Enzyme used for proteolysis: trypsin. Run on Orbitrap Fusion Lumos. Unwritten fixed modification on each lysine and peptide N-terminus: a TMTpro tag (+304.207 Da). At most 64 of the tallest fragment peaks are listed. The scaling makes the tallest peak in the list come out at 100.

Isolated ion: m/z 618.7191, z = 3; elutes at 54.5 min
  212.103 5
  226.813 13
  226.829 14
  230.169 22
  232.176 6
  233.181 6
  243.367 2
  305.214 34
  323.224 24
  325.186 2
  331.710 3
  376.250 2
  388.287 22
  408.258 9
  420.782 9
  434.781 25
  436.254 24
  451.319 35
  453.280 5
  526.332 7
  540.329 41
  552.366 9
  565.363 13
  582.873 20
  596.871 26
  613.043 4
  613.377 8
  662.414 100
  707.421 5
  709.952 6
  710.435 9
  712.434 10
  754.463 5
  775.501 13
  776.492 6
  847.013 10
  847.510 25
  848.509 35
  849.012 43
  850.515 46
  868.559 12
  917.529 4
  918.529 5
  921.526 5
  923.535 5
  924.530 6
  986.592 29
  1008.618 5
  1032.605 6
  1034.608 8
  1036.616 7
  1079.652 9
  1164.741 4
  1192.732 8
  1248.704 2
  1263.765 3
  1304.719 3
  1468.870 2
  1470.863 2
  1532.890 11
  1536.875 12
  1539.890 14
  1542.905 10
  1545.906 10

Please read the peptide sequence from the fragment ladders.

Precursor m/z 618.7191, charge 3+, neutral mass 1853.135 Da.

Beginning at water plus a proton (19.018), read the y ions from the C-terminus:
y1 451.319: +432.301 = K(+304.21)
y2 565.363: +114.044 = N
y3 662.414: +97.051 = P
y4 775.501: +113.087 = L/I
y6 986.592: +211.091 = possibly N + P (order not shown)
From the final y ion to the whole peptide (MH+): 867.55 = possibly K(+304.21) + M, after taking off the terminal +304.21 (order not shown)

b series, read from the N-terminus, starting from a proton (1.007):
b1 436.254: +435.247 = M with the terminal +304.21
b2 868.559: +432.305 = K(+304.21)
b4 1079.652: +211.093 = possibly N + P (order not shown)
b5 1192.732: +113.080 = L/I
Final b -> MH+ less water: 643.40 = unidentified residues

Together the steps give MK<gap 211.093>LPNK, with each open stretch written as its mass. Each L may be isoleucine.

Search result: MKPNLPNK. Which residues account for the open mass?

Gap 211.093 -> PN (211.096)
Its calculated mass is 1853.138 Da, and the precursor gives 1853.135.

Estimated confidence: 99%
Fragment matches: 212.103 PN internal | 305.214 whole tag | 325.186 PNL internal | 331.710 y3^2 | 408.258 a1 | 434.781 b2^2 | 436.254 b1 | 451.319 y1 | 540.329 b4^2 | 565.363 y2 | 596.871 b5^2 | 613.043 precursor-NH3^3 | 613.377 precursor-NH3^3 13C | 662.414 y3 | 709.952 y7^2 | 775.501 y4 | 868.559 b2 | 986.592 y6 | 1079.652 b4 | 1164.741 a5 | 1192.732 b5